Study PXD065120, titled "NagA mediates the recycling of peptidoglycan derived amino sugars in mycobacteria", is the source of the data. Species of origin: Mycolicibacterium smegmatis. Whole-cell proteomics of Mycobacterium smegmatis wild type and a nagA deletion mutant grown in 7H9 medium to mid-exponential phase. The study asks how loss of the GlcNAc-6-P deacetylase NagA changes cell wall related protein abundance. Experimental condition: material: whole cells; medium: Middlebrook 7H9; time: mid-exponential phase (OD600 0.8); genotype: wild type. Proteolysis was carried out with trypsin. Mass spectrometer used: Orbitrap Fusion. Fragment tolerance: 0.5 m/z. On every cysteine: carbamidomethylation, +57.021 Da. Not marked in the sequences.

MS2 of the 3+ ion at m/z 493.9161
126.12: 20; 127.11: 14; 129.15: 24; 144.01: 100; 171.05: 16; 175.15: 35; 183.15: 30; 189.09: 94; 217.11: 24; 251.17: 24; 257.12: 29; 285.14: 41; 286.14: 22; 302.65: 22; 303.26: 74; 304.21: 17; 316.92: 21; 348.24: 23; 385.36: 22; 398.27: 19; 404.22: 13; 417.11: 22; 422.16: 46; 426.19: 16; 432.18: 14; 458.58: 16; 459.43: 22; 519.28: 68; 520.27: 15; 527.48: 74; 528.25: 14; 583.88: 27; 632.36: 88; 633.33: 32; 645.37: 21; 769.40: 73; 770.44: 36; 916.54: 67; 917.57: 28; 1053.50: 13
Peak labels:
175.15  y1
189.09  a2
217.11  b2
257.12  y6+++
285.14  y2-H2O
303.26  y2
316.92  y5++
385.36  y6++
422.16  y10+++
432.18  y3
458.58  y7++
519.28  y4
520.27  y4 M+1
527.48  y8++
583.88  y9++
632.36  y5
633.33  y5 M+1
769.40  y6
770.44  y6 M+1
916.54  y7
917.57  y7 M+1
1053.50  y8
Putative peptide: DTPLHFHLSEQR [firm, 99%]
Formula: C65H98N20O20
Mass error: -0.1 ppm
Share of listed intensity explained: 68%
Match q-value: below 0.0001
Source protein: Formiminoglutamate deiminase (hutF, A0QRN5)